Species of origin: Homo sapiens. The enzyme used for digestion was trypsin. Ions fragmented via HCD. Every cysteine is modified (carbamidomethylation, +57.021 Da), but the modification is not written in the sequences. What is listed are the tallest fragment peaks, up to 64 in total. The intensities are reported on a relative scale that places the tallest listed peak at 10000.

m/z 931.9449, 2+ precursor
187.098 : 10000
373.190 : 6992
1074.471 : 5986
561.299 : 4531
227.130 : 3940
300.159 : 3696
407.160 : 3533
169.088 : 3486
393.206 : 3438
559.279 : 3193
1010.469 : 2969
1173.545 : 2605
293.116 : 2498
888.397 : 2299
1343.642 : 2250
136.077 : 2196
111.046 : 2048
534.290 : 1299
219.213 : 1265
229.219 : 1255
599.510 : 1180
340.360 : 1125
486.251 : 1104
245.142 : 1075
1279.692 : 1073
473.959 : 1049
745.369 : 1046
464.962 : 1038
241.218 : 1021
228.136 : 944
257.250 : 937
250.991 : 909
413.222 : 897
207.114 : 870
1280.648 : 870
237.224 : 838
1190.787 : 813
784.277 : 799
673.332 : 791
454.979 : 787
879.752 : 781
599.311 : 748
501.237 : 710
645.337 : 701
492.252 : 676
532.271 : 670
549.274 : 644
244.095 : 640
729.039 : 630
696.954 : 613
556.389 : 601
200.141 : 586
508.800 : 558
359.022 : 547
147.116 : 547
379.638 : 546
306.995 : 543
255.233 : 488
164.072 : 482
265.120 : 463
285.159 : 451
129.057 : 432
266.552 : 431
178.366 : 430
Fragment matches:
  1074.471 y(10)
  407.160 b(3)
  1010.469 y(10)-64
  1173.545 y(11)
  293.116 b(2)
  888.397 y(8)
  1343.642 y(13)
  136.077 imm Y
  673.332 b(6)-17
  244.095 int(GEG)
  147.116 y(1)
  265.120 a(2)
  285.159 int(NLG)
Putative peptide: YENLGLVGEGSYGMVM[Oxidation]K
ID confidence: weak, 45%
Lower-ranked matches: YENLGLVGEGSYGM[Oxidation]VMK, weak, 45%
The peaks do not settle the modification site.
Protein: Cyclin-dependent kinase-like 2 (CDKL2, Q92772)
Protein positions: 4-20